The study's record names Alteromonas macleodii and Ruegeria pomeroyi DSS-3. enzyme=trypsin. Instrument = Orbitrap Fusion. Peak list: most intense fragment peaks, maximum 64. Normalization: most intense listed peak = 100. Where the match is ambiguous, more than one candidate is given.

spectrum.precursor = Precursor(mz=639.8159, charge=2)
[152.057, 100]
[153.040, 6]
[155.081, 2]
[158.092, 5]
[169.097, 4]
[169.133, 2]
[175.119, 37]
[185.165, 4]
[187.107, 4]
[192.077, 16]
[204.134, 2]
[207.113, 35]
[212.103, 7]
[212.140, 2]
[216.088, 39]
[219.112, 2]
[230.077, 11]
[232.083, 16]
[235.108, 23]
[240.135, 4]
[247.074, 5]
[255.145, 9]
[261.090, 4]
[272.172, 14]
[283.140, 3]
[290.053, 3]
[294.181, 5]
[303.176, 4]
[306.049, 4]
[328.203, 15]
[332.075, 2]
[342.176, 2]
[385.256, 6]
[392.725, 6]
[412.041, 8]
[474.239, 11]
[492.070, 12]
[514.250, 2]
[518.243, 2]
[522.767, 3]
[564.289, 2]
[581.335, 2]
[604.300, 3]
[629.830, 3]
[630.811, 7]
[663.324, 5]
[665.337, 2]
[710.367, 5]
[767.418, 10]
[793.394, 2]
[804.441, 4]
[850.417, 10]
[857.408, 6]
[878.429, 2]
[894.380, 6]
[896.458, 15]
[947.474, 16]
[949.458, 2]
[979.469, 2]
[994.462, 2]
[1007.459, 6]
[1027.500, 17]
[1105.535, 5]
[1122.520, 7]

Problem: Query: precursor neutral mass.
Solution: 1277.617 Da, obtained as 2 × (m/z − 1.00728).

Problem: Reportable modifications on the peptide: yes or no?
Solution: No, none.

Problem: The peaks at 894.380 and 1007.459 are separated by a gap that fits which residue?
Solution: The observed gap, 113.079, agrees with the residue mass of leucine or isoleucine (L/I), 113.084.

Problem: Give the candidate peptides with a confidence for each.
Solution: AYMEENRLPR
ID confidence: 99%

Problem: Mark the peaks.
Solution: 175.119 = y1; 207.113 = a2; 235.108 = b2; 1027.500 = y8-NH3; 896.458 = y7-NH3; 328.203 = y5++; 272.172 = y2; 767.418 = y6-NH3; 255.145 = y2-NH3; 630.811 = parent-H2O++; 392.725 = y6++; 385.256 = y3; 1007.459 = b8; 894.380 = b7; 158.092 = y1-NH3; 522.767 = y8++; 604.300 = y9++; 979.469 = a8; 514.250 = y8-NH3++

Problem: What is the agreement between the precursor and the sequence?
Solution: Compared with the calculated m/z (639.8166), the error amounts to -1.1 ppm.